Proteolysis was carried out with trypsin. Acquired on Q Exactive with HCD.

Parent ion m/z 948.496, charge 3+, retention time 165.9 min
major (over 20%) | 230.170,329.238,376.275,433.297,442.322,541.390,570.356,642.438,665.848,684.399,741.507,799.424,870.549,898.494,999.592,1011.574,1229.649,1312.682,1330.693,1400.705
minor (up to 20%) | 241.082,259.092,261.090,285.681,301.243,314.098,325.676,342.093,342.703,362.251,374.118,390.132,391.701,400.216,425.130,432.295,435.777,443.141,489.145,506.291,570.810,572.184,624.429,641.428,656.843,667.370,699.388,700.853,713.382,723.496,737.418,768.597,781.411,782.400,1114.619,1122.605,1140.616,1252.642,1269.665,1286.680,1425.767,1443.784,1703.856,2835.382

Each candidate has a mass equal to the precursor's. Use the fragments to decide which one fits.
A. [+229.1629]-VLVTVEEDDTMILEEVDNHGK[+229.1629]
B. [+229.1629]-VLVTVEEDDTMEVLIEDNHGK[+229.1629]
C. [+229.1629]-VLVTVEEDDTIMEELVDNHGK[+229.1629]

Choice C, [+229.1629]-VLVTVEEDDTIMEELVDNHGK[+229.1629]. Number of matched b and y ions: 20 for A, 18 for B and 28 for C.

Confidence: 99%
Identified fragments:
- y1, 376.275
- y2, 433.297
- y3, 570.356
- y3^2, 285.681
- y4, 684.399
- y4^2, 342.703
- y5, 799.424
- y5^2, 400.216
- y6, 898.494
- y7, 1011.574
- y7^2, 506.291
- y8, 1140.616
- y8^2, 570.810
- y9, 1269.665
- y10, 1400.705
- y10^2, 700.853
- b1, 329.238
- b2, 442.322
- b3, 541.390
- b4, 642.438
- b5, 741.507
- b6, 870.549
- b7, 999.592
- b8, 1114.619
- b9, 1229.649
- b10, 1330.693
- b11, 1443.784
- b13, 1703.856
- y4-NH3, 667.370
- y5-H2O, 781.411
- y5-NH3, 782.400
- y5-NH3^2, 391.701
- y8-H2O, 1122.605
- y9-NH3, 1252.642
- b4-H2O, 624.429
- b5-H2O, 723.496
- b10-H2O, 1312.682
- b11-H2O, 1425.767
- a1, 301.243
- internal-EE-H2O, 241.082
- internal-EE, 259.092
- internal-ME, 261.090
- internal-EED, 374.118
- internal-MEE, 390.132
- internal-EEDD, 489.145
- cleaved tag, 230.170